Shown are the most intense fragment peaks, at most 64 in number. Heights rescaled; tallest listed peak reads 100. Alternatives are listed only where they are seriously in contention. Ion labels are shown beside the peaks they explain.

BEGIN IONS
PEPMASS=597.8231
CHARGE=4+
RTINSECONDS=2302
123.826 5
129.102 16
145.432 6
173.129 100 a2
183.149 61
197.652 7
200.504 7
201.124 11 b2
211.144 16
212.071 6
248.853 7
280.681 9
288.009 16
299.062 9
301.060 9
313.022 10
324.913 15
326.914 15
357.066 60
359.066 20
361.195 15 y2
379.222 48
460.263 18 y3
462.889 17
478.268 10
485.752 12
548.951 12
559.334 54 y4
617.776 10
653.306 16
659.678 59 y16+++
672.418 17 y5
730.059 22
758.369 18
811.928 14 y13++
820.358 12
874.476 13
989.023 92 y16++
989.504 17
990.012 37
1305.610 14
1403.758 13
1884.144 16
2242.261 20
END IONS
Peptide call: SLPLPEKPHKEENSEIVVWR as its M+1 isotope - strong
Chemical formula: C108H171N29O32
Theoretical neutral mass: 2386.2645 Da
Share of listed intensity explained: 39%
Protein: Sulfhydryl oxidase 2 (QSOX2, Q6ZRP7)
Protein's organism: Homo sapiens
Precursor neutral mass: 2387.263 Da (M+1 peak)
Order not fixed by the main ion series: S1-L2, P3-L4, P5-K7, P8-E15, W19-R20

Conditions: This sample is of Homo sapiens origin. Proteolysis was carried out with trypsin. Fragmented by HCD.